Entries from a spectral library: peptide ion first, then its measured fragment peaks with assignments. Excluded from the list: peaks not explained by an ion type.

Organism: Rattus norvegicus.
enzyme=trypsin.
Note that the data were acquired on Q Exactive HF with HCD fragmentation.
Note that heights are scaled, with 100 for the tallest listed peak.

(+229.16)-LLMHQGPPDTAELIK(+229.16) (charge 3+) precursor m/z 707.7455
230.171; 100 = tag ion
376.276; 97 = y1
489.362; 74 = y2
587.381; 55 = b3
606.855; 47 = y9++
110.072; 47 = imm H
724.447; 43 = b4
1115.647; 38 = y8
104.053; 34 = imm M
455.265; 31 = b6++
802.531; 30 = y5
602.450; 29 = y3
731.489; 27 = y4
852.499; 26 = b5
456.341; 24 = b2
909.517; 23 = b6
102.055; 19 = imm E
903.572; 19 = y6
101.071; 17 = imm Q
651.346; 16 = b10-H2O++
Est. probability: 99%

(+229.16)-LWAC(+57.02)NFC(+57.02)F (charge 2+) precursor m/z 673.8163
120.081; 100 = imm F
874.445; 72 = b5
133.043; 64 = imm C(cam)
600.372; 53 = b3
326.117; 43 = y2
760.401; 33 = b4
529.333; 28 = b2
1021.514; 25 = b6
308.106; 24 = y2-H2O
993.521; 23 = a6
230.170; 22 = tag ion
343.255; 21 = b1
166.086; 16 = y1
275.081; 9 = int. C(+57.02)N
422.152; 8 = int. C(+57.02)NF
732.406; 7 = a4
234.125; 6 = int. NF-CO
572.377; 5 = a3
315.261; 5 = a1
262.120; 5 = int. NF
Est. probability: 99%